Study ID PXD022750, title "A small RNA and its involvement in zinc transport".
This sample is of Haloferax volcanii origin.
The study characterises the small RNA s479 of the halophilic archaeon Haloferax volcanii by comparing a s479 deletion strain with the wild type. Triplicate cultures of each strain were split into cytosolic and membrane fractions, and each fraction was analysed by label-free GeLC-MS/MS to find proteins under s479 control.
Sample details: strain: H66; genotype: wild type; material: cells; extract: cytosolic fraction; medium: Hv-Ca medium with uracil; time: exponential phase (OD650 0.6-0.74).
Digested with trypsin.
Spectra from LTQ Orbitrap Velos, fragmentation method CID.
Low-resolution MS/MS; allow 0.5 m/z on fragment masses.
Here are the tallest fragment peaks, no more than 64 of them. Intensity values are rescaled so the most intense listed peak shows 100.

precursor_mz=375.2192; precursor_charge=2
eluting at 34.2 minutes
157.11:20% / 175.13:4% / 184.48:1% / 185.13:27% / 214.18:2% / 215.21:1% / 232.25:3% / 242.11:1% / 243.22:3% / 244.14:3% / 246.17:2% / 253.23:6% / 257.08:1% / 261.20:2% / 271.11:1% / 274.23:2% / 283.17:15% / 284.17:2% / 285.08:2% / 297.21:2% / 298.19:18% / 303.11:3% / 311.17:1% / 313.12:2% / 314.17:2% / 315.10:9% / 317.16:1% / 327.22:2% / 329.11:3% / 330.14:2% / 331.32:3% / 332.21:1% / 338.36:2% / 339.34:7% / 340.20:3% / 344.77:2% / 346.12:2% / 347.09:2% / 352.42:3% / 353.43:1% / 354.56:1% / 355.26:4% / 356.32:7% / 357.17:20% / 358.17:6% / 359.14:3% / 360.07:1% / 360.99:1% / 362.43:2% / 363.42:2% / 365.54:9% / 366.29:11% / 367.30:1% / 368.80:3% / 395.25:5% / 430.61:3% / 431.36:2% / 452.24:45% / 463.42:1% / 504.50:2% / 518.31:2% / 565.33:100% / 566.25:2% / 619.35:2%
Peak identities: 175.13 (y1), 232.25 (y2), 395.25 (y3), 452.24 (y4), 565.33 (y5), 283.17 (y5^2+), 185.13 (b2), 298.19 (b3), 355.26 (b4), 157.11 (a2 or y1-18), 366.29 (prec-18^2+), 566.25 (y5 M+1)
Best hit: ALLGYGR
Est. probability: 99%
Modifications: none | Chemical formula: C34H56N10O9 | Theoretical neutral mass: 748.4232 Da | Mass error: +0.9 ppm | Share of listed intensity explained: 62% | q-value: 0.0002 | Organism: Haloferax volcanii | Order not fixed by the main ion series: A1-L2